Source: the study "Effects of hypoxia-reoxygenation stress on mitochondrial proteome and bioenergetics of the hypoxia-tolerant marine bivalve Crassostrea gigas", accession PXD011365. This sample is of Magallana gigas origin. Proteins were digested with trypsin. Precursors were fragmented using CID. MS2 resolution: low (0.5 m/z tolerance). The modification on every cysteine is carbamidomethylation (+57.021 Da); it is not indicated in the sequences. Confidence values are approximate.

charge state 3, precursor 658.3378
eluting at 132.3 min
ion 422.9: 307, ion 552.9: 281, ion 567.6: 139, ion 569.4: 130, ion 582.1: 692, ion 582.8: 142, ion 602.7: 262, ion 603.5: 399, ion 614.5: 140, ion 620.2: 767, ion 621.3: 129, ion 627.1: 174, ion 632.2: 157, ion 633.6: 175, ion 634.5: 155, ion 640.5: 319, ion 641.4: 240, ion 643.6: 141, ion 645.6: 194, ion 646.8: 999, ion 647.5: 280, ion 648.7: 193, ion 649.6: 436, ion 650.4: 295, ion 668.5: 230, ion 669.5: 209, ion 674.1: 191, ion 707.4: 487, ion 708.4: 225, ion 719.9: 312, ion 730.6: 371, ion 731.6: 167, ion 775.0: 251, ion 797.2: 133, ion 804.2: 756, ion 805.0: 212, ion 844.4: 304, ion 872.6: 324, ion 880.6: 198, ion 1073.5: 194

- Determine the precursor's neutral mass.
  1971.992 Da, calculated as (m/z − 1.00728) × 3.

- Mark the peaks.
  y8 2+: 422.9
y10 2+: 552.9
y15 3+: 582.1
y16 3+: 620.2
b5: 627.1
y6-H2O: 632.2
y12 2+: 674.1
y7: 707.4
y7 13C: 708.4
y13 2+: 730.6
b14 2+: 797.2
y14 2+: 804.2
y8: 844.4
y15 2+: 872.6

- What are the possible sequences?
  #1 DNHFLLELFHGPTASFK 99%